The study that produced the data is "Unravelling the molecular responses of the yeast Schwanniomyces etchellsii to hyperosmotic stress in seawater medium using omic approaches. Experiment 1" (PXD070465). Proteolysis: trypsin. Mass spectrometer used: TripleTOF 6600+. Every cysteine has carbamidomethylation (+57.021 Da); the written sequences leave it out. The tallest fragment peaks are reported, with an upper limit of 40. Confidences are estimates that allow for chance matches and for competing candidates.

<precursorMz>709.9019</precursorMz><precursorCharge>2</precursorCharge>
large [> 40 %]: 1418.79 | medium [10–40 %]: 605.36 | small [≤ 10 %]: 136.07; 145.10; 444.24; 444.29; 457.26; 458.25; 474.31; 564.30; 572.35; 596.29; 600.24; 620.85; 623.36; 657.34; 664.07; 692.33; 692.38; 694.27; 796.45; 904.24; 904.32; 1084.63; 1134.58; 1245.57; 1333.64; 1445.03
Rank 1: RKLSEIQTQTSK - 0.90
Theoretical neutral mass: 1417.7889 Da | Precursor mass error: +0.3 ppm | Explained intensity: 60% | Cleavages seen: 3 of 11 | Precursor neutral mass: 1417.789 Da
Annotation:
y5 564.30
y10 1134.58
b9 1084.63
precursor 1418.79